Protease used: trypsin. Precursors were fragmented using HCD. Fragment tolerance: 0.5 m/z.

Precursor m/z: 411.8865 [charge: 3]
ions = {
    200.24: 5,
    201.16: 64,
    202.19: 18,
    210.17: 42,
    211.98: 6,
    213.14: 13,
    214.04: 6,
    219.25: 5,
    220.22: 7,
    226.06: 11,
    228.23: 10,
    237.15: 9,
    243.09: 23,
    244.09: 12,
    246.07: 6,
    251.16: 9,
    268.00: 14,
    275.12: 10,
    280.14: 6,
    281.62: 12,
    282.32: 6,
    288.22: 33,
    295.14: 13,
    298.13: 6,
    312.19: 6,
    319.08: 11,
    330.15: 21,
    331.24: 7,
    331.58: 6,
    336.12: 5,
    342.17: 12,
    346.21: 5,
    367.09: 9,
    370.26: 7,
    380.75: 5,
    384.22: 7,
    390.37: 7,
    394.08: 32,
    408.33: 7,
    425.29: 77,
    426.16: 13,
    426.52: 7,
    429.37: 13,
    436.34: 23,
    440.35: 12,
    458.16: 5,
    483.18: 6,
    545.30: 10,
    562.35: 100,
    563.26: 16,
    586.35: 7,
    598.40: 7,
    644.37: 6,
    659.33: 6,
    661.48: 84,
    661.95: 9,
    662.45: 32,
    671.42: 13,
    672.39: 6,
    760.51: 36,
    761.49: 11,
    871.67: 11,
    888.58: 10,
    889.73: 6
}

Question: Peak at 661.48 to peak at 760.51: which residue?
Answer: The observed gap, 99.03, agrees with the residue mass of valine (V), 99.07.

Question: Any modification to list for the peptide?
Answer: No modifications to list.

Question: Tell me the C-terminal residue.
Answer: Arginine, R.

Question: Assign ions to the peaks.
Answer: y2 at 288.22, y3 at 425.29, y3^2 at 213.14, y4 at 562.35, y5 at 661.48, y6 at 760.51, y6^2 at 380.75, y7 at 888.58, b4 at 346.21, y3-NH3 at 408.33, y9^2 or y4-NH3 at 545.30, y3 iso1 at 426.16, y4 iso1 at 563.26, y6 iso1 at 761.49, y7 iso1 at 889.73

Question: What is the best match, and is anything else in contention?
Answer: GSSNQVVHHLR
Confidence: firm, 99%
Next best: n/a